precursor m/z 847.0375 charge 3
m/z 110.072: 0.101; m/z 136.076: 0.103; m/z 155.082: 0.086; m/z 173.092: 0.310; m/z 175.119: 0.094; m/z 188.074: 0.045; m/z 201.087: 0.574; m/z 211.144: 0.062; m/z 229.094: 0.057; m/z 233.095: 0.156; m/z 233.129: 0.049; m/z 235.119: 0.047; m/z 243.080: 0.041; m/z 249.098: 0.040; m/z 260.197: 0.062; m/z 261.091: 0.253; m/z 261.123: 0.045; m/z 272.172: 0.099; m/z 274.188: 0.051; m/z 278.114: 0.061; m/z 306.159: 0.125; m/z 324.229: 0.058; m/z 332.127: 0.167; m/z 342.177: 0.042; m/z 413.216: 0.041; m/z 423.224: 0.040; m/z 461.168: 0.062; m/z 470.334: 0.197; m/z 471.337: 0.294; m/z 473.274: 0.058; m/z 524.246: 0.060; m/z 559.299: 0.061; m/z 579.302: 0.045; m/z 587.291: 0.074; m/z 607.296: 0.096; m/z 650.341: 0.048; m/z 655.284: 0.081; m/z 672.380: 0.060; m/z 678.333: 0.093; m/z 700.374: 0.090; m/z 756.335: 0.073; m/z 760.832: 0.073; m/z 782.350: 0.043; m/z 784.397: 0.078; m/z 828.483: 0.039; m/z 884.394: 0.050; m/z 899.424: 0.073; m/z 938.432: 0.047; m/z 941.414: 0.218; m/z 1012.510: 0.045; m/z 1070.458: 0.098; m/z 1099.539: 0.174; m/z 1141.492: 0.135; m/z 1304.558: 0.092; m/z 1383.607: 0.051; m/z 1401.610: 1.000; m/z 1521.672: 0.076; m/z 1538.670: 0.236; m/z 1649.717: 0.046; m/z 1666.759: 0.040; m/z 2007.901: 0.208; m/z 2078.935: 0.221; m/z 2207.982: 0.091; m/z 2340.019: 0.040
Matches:
1) AEMEAGGNIQHPYAEGGATGYEMR	confident
Chemical formula: C106H159N31O38S2 | Monoisotopic mass: 2538.0904 Da | Precursor mass error: +0.1 ppm | Bond coverage: 15 of 23 | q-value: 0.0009 | From protein: Dynactin subunit 1 (LOC126912239, A0A9R0E634) | Position in protein: 367-390 | Measured neutral mass: 2538.091 Da | Residues the ladder does not order: A1-E2, G6-Q10, G17-A18, G20-E22
Assignments:
m/z 110.072: 0.101 immonium H; m/z 136.076: 0.103 immonium Y; m/z 155.082: 0.086 n/a; m/z 173.092: 0.310 a2; m/z 175.119: 0.094 y1; m/z 188.074: 0.045 n/a; m/z 201.087: 0.574 b2; m/z 211.144: 0.062 n/a; m/z 229.094: 0.057 internal-GGN; m/z 233.095: 0.156 internal-EM-CO; m/z 233.129: 0.049 internal-PY-CO; m/z 235.119: 0.047 internal-HP; m/z 243.080: 0.041 internal-EM-H2O; m/z 249.098: 0.040 n/a; m/z 260.197: 0.062 n/a; m/z 261.091: 0.253 internal-EM; m/z 261.123: 0.045 internal-PY; m/z 272.172: 0.099 n/a; m/z 274.188: 0.051 n/a; m/z 278.114: 0.061 n/a; m/z 306.159: 0.125 y2; m/z 324.229: 0.058 n/a; m/z 332.127: 0.167 b3; m/z 342.177: 0.042 internal-GGNI; m/z 413.216: 0.041 internal-GNIQ; m/z 423.224: 0.040 n/a; m/z 461.168: 0.062 b4; m/z 470.334: 0.197 n/a; m/z 471.337: 0.294 n/a; m/z 473.274: 0.058 n/a; m/z 524.246: 0.060 n/a; m/z 559.299: 0.061 n/a; m/z 579.302: 0.045 n/a; m/z 587.291: 0.074 n/a; m/z 607.296: 0.096 n/a; m/z 650.341: 0.048 n/a; m/z 655.284: 0.081 y5; m/z 672.380: 0.060 n/a; m/z 678.333: 0.093 n/a; m/z 700.374: 0.090 n/a; m/z 756.335: 0.073 y6; m/z 760.832: 0.073 y14-H2O^2; m/z 782.350: 0.043 n/a; m/z 784.397: 0.078 n/a; m/z 828.483: 0.039 n/a; m/z 884.394: 0.050 y8; m/z 899.424: 0.073 n/a; m/z 938.432: 0.047 y17-H2O^2; m/z 941.414: 0.218 y9; m/z 1012.510: 0.045 n/a; m/z 1070.458: 0.098 y10; m/z 1099.539: 0.174 n/a; m/z 1141.492: 0.135 y11; m/z 1304.558: 0.092 y12; m/z 1383.607: 0.051 y13-H2O; m/z 1401.610: 1.000 y13; m/z 1521.672: 0.076 n/a; m/z 1538.670: 0.236 y14; m/z 1649.717: 0.046 y15-NH3; m/z 1666.759: 0.040 n/a; m/z 2007.901: 0.208 y19; m/z 2078.935: 0.221 y20; m/z 2207.982: 0.091 y21; m/z 2340.019: 0.040 n/a

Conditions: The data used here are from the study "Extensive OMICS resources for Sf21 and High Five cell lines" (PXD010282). The study covers Spodoptera frugiperda and Trichoplusia ni. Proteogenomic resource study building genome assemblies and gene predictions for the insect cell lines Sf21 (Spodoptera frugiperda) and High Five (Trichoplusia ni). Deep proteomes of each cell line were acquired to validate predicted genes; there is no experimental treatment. Sample conditions: strain: Sf21; material: cells; extract: tryptic peptides, high pH reversed-phase prefractionated; method: MaxQuant Andromeda peak list, HCD FTMS. Cleavage enzyme: trypsin. Peaks come from MaxQuant's processed lists, in which most multiply charged fragments are given as 1+.